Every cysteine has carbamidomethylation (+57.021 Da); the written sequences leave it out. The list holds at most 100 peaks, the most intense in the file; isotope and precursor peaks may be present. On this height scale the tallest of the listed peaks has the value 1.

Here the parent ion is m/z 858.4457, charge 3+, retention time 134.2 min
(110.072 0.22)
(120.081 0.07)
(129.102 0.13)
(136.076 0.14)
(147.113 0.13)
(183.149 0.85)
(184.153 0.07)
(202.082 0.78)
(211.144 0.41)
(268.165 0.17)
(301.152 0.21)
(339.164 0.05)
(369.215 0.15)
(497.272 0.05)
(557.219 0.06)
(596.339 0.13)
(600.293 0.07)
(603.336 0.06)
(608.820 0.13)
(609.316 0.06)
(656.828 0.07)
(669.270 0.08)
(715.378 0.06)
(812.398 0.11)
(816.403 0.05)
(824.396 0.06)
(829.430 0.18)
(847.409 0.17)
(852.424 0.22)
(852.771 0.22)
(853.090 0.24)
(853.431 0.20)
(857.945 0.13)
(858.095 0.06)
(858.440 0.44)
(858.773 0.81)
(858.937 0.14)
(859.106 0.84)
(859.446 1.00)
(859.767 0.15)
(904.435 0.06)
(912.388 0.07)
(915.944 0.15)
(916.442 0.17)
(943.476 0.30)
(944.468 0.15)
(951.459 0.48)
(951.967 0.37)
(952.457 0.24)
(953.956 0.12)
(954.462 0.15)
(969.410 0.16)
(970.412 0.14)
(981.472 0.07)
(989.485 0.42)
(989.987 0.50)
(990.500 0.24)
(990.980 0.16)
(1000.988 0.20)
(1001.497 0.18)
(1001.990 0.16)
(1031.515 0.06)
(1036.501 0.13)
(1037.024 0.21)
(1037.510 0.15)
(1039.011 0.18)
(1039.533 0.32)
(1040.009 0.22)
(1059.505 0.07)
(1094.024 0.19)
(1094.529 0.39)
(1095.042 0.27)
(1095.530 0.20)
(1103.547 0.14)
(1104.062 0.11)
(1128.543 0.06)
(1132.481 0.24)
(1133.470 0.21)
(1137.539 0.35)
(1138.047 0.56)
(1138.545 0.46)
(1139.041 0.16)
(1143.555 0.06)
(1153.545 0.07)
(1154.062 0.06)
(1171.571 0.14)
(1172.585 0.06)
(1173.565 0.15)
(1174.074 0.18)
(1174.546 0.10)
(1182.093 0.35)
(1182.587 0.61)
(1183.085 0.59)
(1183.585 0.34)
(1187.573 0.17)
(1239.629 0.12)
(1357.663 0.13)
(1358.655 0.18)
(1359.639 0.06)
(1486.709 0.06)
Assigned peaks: H immonium = 110.07; y1-H2O = 129.10; y1 = 147.11; a2 = 183.15; a2 M+1 = 184.15; b2 = 211.14; b3 = 268.17; b4 = 369.22; b5 = 497.27; b6 = 596.34; y4 = 603.34; b12++ = 608.82; y6-NH3 = 812.40; y6 = 829.43; y13++ = 847.41; prec-H2O+++ = 852.42; prec-NH3+++ = 852.77; prec+++ = 858.44; prec+++ M+1 = 858.77; prec+++ M+2 = 859.11; prec+++ M+3 = 859.45; y14++ = 904.44; y7 = 943.48; y15++ = 953.96; y15++ M+1 = 954.46; y16++ = 989.49; y16++ M+1 = 989.99; y17++ = 1039.01; y18-H2O++ = 1094.02; y18-NH3++ = 1094.53; y9 = 1171.57; y20-NH3++ = 1173.57; y20-NH3++ M+1 = 1174.07; y20++ = 1182.09; y20++ M+1 = 1182.59; y20++ M+2 = 1183.09; y20++ M+3 = 1183.59; y10 = 1357.66; y10 M+1 = 1358.66
Leading candidate: PLGTQVAVNAHQWLDNPERWNK (fairly high)
Modifications: none
Chemical formula: C115H173N35O33
Share of listed intensity explained: 53%
Protein's organism: Homo sapiens
Observed mass: 2572.315 Da

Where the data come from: Species sampled: Homo sapiens. Sample details: method: Q Exactive, LC-MS/MS. The proteins underwent trypsin digestion. Frag. method: HCD.